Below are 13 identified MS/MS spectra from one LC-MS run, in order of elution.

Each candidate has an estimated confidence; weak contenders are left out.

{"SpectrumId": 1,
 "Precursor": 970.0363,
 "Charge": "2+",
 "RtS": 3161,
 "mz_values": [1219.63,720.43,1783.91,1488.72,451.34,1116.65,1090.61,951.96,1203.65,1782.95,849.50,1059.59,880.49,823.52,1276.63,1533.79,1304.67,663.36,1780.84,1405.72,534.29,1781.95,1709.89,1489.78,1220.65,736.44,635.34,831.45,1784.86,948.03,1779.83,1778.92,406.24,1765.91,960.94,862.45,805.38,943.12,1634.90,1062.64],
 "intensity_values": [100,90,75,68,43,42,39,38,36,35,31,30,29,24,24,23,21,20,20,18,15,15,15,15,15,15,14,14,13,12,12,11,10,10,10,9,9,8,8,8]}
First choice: [+304.2071]-TGATTSGPIEGPDK[+304.2071]
Confidence: confident, 99%
Modifications: a TMTpro tag on the N-terminus and a TMTpro tag on K14
Molecular formula: C71[13C]14H141N17[15N]4O29
Bonds covered: 10 of 13
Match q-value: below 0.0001
From protein: Uncharacterized protein (KY5_6637c, A0A291QJN8)
Position in protein: 242-255
Peak annotations: {"451.34": "y1", "663.36": "y3", "720.43": "y4", "849.50": "y5", "1059.59": "y7", "1116.65": "y8", "1203.65": "y9", "1304.67": "y10", "1405.72": "y11", "1533.79": "y13", "406.24": "b1", "534.29": "b3", "635.34": "b4", "736.44": "b5", "823.52": "b6", "880.49": "b7", "1090.61": "b9", "1219.63": "b10", "1276.63": "b11", "1488.72": "b13", "831.45": "y5-18", "805.38": "b6-18", "862.45": "b7-18", "1062.64": "a9", "960.94": "precursor-18^2+", "1220.65": "b10 isotope", "1489.78": "b13 isotope"}

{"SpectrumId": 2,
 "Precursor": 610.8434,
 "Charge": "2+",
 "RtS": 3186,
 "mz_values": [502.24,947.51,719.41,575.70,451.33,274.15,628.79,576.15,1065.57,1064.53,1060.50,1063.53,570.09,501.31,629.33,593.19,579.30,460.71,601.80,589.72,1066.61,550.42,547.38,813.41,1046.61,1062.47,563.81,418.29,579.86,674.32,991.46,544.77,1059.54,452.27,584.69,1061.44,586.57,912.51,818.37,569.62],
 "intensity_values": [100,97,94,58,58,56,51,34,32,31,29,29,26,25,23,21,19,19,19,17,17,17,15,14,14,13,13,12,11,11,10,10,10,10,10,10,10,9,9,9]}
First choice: [+304.2071]-LEGDVEVR
Confidence: confident, 99%
Modifications: a TMTpro tag on the N-terminus
Molecular formula: C46[13C]7H90N12[15N]2O18
Bonds covered: 6 of 7
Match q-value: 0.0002
From protein: Regulatory protein (KY5_4239c, A0A291QCN5)
Position in protein: 187-194
Peak annotations: {"274.15": "y2", "502.24": "y4", "674.32": "y6", "418.29": "b1", "547.38": "b2", "719.41": "b4", "818.37": "b5", "947.51": "b6", "1046.61": "b7", "601.80": "precursor-18^2+"}

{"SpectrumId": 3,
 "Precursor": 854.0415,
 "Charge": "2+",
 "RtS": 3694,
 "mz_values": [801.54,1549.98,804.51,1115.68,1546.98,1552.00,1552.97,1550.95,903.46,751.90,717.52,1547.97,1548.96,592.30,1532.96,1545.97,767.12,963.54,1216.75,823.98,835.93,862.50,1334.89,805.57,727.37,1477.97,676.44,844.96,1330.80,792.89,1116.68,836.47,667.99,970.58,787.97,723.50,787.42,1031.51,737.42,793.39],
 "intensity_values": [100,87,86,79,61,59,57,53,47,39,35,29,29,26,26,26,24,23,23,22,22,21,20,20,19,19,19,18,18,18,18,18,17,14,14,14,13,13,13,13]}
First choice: [+304.2071]-K[+304.2071]QQVLEVVR
Confidence: fairly confident, 90%
Modifications: a TMTpro tag on the N-terminus and a TMTpro tag on K1
Molecular formula: C64[13C]14H137N17[15N]4O20
Bonds covered: 4 of 8
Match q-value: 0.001
From protein: Chaperone protein ClpB (clpB, A0A291QCB4)
Position in protein: 742-750
Peak annotations: {"970.58": "y8", "737.42": "b1", "1334.89": "b6", "667.99": "b6^2+", "717.52": "b7^2+", "1532.96": "b8", "767.12": "b8^2+", "844.96": "precursor-18^2+"}

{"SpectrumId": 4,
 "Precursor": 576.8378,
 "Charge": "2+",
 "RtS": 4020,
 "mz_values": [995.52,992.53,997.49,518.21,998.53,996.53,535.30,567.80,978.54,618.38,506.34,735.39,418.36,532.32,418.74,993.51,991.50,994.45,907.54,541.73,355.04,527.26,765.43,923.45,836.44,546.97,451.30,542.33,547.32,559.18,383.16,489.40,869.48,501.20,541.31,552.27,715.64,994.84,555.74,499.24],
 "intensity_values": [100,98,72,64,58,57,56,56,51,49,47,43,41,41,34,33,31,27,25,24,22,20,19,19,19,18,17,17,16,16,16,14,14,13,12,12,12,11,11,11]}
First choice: [+304.2071]-LAEFAAAR
Confidence: confident, 99%
Modifications: a TMTpro tag on the N-terminus
Molecular formula: C46[13C]7H86N12[15N]2O14
Bonds covered: 7 of 7
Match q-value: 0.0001
From protein: Nucleotide pyrophosphohydrolase (KY5_6095, A0A291QI42)
Position in protein: 13-20
Peak annotations: {"535.30": "y5", "735.39": "y7", "418.36": "b1", "489.40": "b2", "618.38": "b3", "765.43": "b4", "836.44": "b5", "907.54": "b6", "978.54": "b7", "567.80": "precursor-18^2+"}

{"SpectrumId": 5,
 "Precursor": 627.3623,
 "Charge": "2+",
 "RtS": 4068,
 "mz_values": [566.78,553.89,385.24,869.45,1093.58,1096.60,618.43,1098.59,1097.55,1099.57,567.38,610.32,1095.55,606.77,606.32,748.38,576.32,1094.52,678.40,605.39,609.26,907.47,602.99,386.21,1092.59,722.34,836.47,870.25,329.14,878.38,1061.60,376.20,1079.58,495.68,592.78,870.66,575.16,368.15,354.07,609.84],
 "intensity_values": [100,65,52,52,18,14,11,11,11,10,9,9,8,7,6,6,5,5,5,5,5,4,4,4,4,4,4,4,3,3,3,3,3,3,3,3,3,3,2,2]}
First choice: [+304.2071]-AAEFLATAR
Confidence: fairly confident, 90%
Modifications: a TMTpro tag on the N-terminus
Molecular formula: C50[13C]7H93N13[15N]2O16
Bonds covered: 5 of 8
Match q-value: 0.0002
From protein: Luciferase-like domain-containing protein (KY5_1627c, A0A291Q577)
Position in protein: 156-164
Peak annotations: {"678.40": "y6", "878.38": "y8", "376.20": "b1", "576.32": "b3", "836.47": "b5", "907.47": "b6", "1079.58": "b8", "329.14": "y3-18", "1061.60": "b8-18", "618.43": "precursor-18^2+"}

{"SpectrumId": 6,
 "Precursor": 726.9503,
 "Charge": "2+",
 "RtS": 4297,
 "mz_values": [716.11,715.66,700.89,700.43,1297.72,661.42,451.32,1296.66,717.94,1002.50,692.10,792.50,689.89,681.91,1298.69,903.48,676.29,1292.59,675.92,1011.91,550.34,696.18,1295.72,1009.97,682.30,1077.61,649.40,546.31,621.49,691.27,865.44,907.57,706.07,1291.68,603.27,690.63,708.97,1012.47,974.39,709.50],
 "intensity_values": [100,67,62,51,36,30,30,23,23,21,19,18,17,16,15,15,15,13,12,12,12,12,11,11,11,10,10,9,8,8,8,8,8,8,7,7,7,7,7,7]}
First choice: [+304.2071]-AGLDLEVK[+304.2071]
Confidence: confident, 99%
Modifications: a TMTpro tag on the N-terminus and a TMTpro tag on K8
Molecular formula: C53[13C]14H115N11[15N]4O19
Bonds covered: 5 of 7
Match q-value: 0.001
From protein: Lipoprotein (KY5_1344c, A0A291Q426)
Position in protein: 62-69
Peak annotations: {"451.32": "y1", "550.34": "y2", "792.50": "y4", "907.57": "y5", "1077.61": "y7", "546.31": "b3", "661.42": "b4", "903.48": "b6", "1002.50": "b7", "717.94": "precursor-18^2+"}

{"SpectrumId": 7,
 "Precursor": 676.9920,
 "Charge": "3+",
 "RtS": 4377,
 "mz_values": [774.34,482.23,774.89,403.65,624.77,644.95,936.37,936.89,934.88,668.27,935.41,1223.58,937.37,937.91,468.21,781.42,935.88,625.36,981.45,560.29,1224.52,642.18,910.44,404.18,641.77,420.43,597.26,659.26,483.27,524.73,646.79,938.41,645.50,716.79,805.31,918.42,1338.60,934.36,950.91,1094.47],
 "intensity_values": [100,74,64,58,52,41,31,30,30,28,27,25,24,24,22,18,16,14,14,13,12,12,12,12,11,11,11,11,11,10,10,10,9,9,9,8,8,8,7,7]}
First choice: [+304.2071]-DRDDELAELADFC[+57.0215]R
Confidence: confident, 99%
Modifications: a TMTpro tag on the N-terminus and carbamidomethylation on C13
Molecular formula: C78[13C]7H134N22[15N]2O31S
Bonds covered: 10 of 13
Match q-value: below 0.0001
From protein: Uncharacterized protein (KY5_4158c, A0A291QCD7)
Position in protein: 62-75
Peak annotations: {"482.23": "y3", "597.26": "y4", "668.27": "y5", "781.42": "y6", "910.44": "y7", "981.45": "y8", "1094.47": "y9", "1223.58": "y10", "1338.60": "y11", "805.31": "y13^2+", "403.65": "b4^2+", "935.41": "b5", "468.21": "b5^2+", "524.73": "b6^2+", "560.29": "b7^2+", "624.77": "b8^2+", "716.79": "b10^2+", "774.34": "b11^2+", "918.42": "b5-17", "483.27": "y3 isotope", "1224.52": "y10 isotope"}

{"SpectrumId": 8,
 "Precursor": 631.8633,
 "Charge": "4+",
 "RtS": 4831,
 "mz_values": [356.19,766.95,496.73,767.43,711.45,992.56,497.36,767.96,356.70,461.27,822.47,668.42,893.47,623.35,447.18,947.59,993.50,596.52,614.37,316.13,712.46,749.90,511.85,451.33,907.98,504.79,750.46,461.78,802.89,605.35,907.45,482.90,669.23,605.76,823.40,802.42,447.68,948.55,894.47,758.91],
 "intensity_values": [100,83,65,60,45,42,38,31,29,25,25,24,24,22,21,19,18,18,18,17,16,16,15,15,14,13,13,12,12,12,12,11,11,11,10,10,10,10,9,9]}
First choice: [+304.2071]-EAYPAGVPVQTVSPLPYK[+304.2071]
Confidence: confident, 99%
Modifications: a TMTpro tag on the N-terminus and a TMTpro tag on K18
Molecular formula: C106[13C]14H188N22[15N]4O32
Bonds covered: 8 of 17
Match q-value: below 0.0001
From protein: N-acetylmuramoyl-L-alanine amidase (KY5_7686c, A0A291QMJ0)
Position in protein: 585-602
Peak annotations: {"451.33": "y1", "614.37": "y2", "711.45": "y3", "356.19": "y3^2+", "461.27": "y5^2+", "504.79": "y6^2+", "766.95": "y11^2+", "668.42": "b3", "893.47": "b6", "992.56": "b7", "758.91": "b12^2+", "802.42": "b13^2+", "907.98": "b15^2+", "749.90": "b12-18^2+", "669.23": "b3 isotope", "712.46": "y3 isotope", "894.47": "b6 isotope", "993.50": "b7 isotope"}

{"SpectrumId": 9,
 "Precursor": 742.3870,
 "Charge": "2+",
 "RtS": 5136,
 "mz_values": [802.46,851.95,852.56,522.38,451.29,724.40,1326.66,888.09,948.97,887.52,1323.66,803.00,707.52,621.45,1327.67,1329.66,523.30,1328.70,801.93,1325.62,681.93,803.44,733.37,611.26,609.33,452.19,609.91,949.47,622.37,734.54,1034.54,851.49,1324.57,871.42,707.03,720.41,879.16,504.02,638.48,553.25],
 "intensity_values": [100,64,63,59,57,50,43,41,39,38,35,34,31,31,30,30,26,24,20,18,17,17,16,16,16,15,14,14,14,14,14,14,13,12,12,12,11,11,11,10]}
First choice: [+304.2071]-GTFFNYFQR
Confidence: fairly confident, 90%
Modifications: a TMTpro tag on the N-terminus
Molecular formula: C65[13C]7H99N15[15N]2O17
Bonds covered: 2 of 8
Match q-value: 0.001
From protein: Transcriptional regulator, TetR family (KY5_1057c, A0A291Q3L1)
Position in protein: 54-62
Peak annotations: {"871.42": "b5", "1034.54": "b6", "733.37": "precursor-18^2+"}

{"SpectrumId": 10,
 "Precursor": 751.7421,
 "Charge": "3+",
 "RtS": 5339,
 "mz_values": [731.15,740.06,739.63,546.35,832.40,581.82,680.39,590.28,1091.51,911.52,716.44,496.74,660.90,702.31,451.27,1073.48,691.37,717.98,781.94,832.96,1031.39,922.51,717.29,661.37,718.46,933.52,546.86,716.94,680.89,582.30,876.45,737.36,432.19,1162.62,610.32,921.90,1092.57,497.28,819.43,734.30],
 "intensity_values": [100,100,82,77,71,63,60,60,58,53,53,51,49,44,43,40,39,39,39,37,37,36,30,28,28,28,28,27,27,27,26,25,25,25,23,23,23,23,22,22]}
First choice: [+304.2071]-GDALAFLVAGTGGGATGTGTVR
Confidence: fairly confident, 90%
Modifications: a TMTpro tag on the N-terminus
Molecular formula: C91[13C]7H162N26[15N]2O32
Bonds covered: 10 of 21
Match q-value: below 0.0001
From protein: Acylhydrolase (KY5_6656c, A0A291QJN2)
Position in protein: 113-134
Peak annotations: {"432.19": "y4", "590.28": "y6", "691.37": "y7", "819.43": "y9", "876.45": "y10", "933.52": "y11", "1091.51": "y13", "546.35": "y13^2+", "581.82": "y14^2+", "661.37": "b4", "610.32": "b10^2+", "660.90": "b11^2+", "717.98": "b13^2+", "781.94": "b15^2+", "832.40": "b16^2+", "911.52": "b18^2+", "680.39": "b12-18^2+", "737.36": "b14-18^2+", "1162.62": "b9 or y14", "1092.57": "y13 isotope"}

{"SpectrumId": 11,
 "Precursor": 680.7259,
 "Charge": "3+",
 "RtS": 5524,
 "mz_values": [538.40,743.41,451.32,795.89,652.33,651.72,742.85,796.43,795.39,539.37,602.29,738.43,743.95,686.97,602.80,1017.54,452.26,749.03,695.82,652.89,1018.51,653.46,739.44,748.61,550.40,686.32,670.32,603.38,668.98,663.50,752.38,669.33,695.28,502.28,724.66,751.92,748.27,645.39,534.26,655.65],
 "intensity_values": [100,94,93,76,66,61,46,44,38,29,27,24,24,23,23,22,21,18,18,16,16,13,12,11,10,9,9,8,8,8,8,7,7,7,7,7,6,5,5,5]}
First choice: [+304.2071]-GIDQDLAWVSLSK[+304.2071]
Confidence: fairly confident, 90%
Modifications: a TMTpro tag on the N-terminus and a TMTpro tag on K13
Molecular formula: C80[13C]14H152N18[15N]4O27
Bonds covered: 6 of 12
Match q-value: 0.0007
From protein: Serine/threonine protein phosphatase PstP (KY5_4101c, A0A291QBN8)
Position in protein: 386-398
Peak annotations: {"451.32": "y1", "538.40": "y2", "738.43": "y4", "1017.54": "b7", "602.29": "b8^2+", "652.33": "b9^2+", "695.82": "b10^2+", "752.38": "b11^2+", "795.89": "b12^2+", "686.32": "b10-18^2+", "742.85": "b11-18^2+", "452.26": "y1 isotope", "539.37": "y2 isotope", "739.44": "y4 isotope", "1018.51": "b7 isotope"}

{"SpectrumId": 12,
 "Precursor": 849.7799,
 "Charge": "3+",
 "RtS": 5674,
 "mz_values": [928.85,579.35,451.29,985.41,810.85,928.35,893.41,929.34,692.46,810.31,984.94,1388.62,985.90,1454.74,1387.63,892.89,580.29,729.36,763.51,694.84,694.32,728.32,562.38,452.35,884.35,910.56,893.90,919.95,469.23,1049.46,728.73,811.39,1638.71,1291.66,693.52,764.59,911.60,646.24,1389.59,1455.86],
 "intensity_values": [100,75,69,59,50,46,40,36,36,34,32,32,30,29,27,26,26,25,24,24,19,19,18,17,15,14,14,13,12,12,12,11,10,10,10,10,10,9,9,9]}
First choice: [+304.2071]-YFLGTDDDGVSYFALQK[+304.2071]
Confidence: fairly confident, 90%
Modifications: a TMTpro tag on the N-terminus and a TMTpro tag on K17
Molecular formula: C106[13C]14H177N21[15N]4O35
Bonds covered: 7 of 16
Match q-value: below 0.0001
From protein: NAD(+) diphosphatase (KY5_5306, A0A291QFR9)
Position in protein: 81-97
Peak annotations: {"451.29": "y1", "579.35": "y2", "692.46": "y3", "763.51": "y4", "910.56": "y5", "728.32": "b3", "1387.63": "b10", "694.84": "b10^2+", "893.41": "b13^2+", "928.85": "b14^2+", "985.41": "b15^2+", "1049.46": "b16^2+", "562.38": "y2-17", "810.31": "b12-18^2+", "884.35": "b13-18^2+ or b13-17^2+", "452.35": "y1 isotope", "580.29": "y2 isotope", "693.52": "y3 isotope", "764.59": "y4 isotope", "911.60": "y5 isotope"}

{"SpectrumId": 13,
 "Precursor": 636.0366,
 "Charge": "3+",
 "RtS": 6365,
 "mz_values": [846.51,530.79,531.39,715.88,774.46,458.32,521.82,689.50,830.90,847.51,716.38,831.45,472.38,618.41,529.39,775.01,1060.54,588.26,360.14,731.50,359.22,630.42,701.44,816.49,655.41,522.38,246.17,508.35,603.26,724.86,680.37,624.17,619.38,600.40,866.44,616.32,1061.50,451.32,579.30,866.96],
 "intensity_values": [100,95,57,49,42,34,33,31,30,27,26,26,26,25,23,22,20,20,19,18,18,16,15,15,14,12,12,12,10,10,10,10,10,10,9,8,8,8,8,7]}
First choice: [+304.2071]-LLSLDPFDATAVLAR
Confidence: confident, 99%
Modifications: a TMTpro tag on the N-terminus
Molecular formula: C81[13C]7H145N19[15N]2O25
Bonds covered: 12 of 14
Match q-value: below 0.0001
From protein: Urease accessory protein UreF (ureF, A0A291Q0X3)
Position in protein: 158-172
Peak annotations: {"246.17": "y2", "359.22": "y3", "458.32": "y4", "529.39": "y5", "630.42": "y6", "701.44": "y7", "816.49": "y8", "1060.54": "y10", "530.79": "y10^2+", "588.26": "y11^2+", "531.39": "b2", "618.41": "b3", "731.50": "b4", "846.51": "b5", "603.26": "b8^2+", "689.50": "b10^2+", "724.86": "b11^2+", "774.46": "b12^2+", "830.90": "b13^2+", "866.44": "b14^2+", "521.82": "y10-18^2+", "579.30": "y11-18^2+", "600.40": "b3-18", "715.88": "b11-18^2+", "619.38": "b3 isotope", "847.51": "b5 isotope", "1061.50": "y10 isotope"}

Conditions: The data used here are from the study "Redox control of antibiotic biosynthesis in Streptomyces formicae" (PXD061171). The sample analysed here came from Streptomyces formicae. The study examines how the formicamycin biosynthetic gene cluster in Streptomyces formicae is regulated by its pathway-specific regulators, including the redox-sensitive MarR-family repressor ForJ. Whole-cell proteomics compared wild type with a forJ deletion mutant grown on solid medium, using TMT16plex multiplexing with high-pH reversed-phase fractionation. Sample conditions: material: whole-cell biomass; medium: SFM agar; time: 5 days growth. Protein digestion was performed with trypsin. The instrument was Orbitrap Eclipse, and the fragmentation method was CID. Low-resolution MS/MS; allow 0.5 m/z on fragment masses.